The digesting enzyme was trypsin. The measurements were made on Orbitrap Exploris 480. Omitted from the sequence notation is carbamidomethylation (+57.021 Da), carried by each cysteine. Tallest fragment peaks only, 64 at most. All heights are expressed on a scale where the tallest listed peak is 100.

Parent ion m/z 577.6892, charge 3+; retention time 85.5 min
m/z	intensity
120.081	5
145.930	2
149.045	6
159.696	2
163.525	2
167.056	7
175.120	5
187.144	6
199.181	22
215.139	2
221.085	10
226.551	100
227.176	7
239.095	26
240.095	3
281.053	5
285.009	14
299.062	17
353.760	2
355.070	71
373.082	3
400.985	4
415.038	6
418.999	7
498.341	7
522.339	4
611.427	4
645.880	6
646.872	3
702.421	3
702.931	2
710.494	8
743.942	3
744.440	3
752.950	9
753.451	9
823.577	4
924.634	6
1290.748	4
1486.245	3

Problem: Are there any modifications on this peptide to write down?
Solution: Modifications to report: none.

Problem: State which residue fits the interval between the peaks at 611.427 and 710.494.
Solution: The gap comes to 99.067. The residue that fits is valine (V), residue mass 99.068.

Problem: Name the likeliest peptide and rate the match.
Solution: IITLGGDHTIVLPLLR
Confidence: 0.99

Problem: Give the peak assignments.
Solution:
y1	175.120
a2	199.181
b2	227.176
y4	498.341
y9-H2O²⁺	522.339
y5	611.427
y12²⁺	645.880
y13²⁺	702.421
y6	710.494
y14-H2O²⁺	743.942
y14-NH3²⁺	744.440
y14²⁺	752.950
y14²⁺ M+1	753.451
y7	823.577
y8	924.634
y12	1290.748

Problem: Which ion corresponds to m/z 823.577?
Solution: The peak at m/z 823.577 is assigned to y7, which represents the last 7 residues (IVLPLLR), charge 1+.

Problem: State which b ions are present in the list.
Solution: b2.

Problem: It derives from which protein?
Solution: agmatinase (DAEQUDRAFT_679448, A0A165L5C2, Daedalea quercina), residues 190 to 205 (not unique: other genes encoding it, 1).